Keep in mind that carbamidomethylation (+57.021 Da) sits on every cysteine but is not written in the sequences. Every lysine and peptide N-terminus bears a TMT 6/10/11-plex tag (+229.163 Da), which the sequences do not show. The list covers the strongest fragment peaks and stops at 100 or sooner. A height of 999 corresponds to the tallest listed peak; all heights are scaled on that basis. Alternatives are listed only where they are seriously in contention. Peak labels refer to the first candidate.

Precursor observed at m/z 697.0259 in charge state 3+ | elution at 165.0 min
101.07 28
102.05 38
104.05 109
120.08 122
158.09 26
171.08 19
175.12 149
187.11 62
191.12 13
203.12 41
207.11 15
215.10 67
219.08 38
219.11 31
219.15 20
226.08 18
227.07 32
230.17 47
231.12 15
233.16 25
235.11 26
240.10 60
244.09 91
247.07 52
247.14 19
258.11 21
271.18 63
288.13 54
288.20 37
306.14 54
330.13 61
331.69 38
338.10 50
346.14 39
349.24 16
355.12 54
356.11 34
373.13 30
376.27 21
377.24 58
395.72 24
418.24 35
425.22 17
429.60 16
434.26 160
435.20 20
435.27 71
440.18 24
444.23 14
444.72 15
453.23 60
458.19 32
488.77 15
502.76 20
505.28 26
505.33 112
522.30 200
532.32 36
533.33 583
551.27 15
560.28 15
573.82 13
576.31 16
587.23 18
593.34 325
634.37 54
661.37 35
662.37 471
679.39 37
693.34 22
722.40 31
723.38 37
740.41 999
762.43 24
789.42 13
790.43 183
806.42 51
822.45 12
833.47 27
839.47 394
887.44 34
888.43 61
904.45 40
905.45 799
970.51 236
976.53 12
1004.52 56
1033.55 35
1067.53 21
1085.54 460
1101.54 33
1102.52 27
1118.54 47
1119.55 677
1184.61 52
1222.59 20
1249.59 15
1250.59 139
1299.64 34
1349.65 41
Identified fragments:
101.07 immonium Q
102.05 immonium E
104.05 immonium M
120.08 immonium F
158.09 y1-NH3
175.12 y1
187.11 DV-CO internal
191.12 FA-CO internal
203.12 MV-CO internal
207.11 SF-CO internal
215.10 DV internal
219.08 DM-CO internal
219.11 FA internal
219.15 VF-CO internal
230.17 intact tag
231.12 MV internal
235.11 SF internal
240.10 EQ-H2O internal
244.09 QD internal
247.07 DM internal
247.14 VF internal
258.11 EQ internal
271.18 y2-NH3
288.13 FAS-H2O internal
288.20 y2
306.14 FAS internal
330.13 DVD internal
346.14 VDM internal
349.24 a1
355.12 EQD-H2O internal
373.13 EQD internal
377.24 b1
418.24 y3-NH3
434.26 b2
435.27 y3
458.19 QDVD internal
505.28 y4-NH3
505.33 a3
522.30 y4
533.33 b3
576.31 y5-NH3
593.34 y5
634.37 a4
662.37 b4
722.40 y6-H2O
723.38 y6-NH3
740.41 y6
762.43 a5
790.43 b5
822.45 y7-NH3
839.47 y7
887.44 b6-H2O
888.43 b6-NH3
905.45 b6
970.51 y8
976.53 a7
1004.52 b7
1067.53 y9-H2O
1085.54 y9
1101.54 b8-H2O
1102.52 b8-NH3
1119.55 b8
1184.61 y10
1222.59 a9
1250.59 b9
1299.64 y11
1349.65 b10
Ranking: {"FGVEQDVDMVFASFIR": "near certain"}
Mods: only the fixed ones
Formula: C93[13C]4H146N21[15N]O27S
Precursor mass error: +0.3 ppm
Bond coverage: 15 of 15
Precursor neutral mass: 2088.056 Da

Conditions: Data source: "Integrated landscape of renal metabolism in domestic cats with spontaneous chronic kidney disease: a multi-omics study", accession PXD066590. The sample analysed here came from Felis catus. The sample: material: kidney cortex. The proteins underwent trypsin digestion. Instrument for these spectra: Orbitrap Fusion Lumos.